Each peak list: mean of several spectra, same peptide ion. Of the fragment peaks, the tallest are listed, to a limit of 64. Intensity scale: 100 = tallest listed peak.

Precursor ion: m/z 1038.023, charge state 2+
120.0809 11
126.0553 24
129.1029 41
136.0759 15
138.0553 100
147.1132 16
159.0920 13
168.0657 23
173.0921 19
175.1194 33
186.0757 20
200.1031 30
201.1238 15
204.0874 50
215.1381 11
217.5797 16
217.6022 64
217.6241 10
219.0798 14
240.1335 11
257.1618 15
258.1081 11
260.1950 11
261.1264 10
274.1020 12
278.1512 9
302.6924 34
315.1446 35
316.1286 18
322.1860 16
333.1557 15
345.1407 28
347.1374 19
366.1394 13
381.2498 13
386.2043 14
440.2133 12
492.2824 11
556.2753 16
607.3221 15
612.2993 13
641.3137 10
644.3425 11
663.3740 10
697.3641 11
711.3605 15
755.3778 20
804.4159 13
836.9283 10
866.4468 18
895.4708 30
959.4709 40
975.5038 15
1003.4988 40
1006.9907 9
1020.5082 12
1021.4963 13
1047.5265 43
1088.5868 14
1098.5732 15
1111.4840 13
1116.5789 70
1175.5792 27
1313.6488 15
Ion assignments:
b11: 1116.5789
y8: 959.4709
b10: 1003.4988
y2-H2O: 315.1446
y8-CH4SO: 895.4708
b4: 345.1407
b2: 173.0921
int M(ox)AQ: 347.1374
b9: 866.4468
y2-NH3: 316.1286
int PPTLM(ox): 556.2753
b11-H2O: 1098.5732
a10: 975.5038
b8-H2O: 711.3605
b12++: 607.3221
y2: 333.1557
a11: 1088.5868
Imm-W: 159.0920
b7-H2O: 612.2993
int TGD: 274.1020
b5-H2O: 440.2133
b14-H2O++: 697.3641
Hits:
#1 ATGDIATVHHLPPTLM(ox)AQW [0.90]
PTMs: oxidation on M16
Elemental formula: C93H143N25O27S
Share of listed intensity explained: 36%
From protein: Outer membrane protein W (ompW, P0A915)
Order taken from the database: A1-T2, G3-D4, I5-H9, P13-A17, Q18-W19

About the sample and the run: The specimen is from Escherichia coli. The experiment used HCD for fragmentation.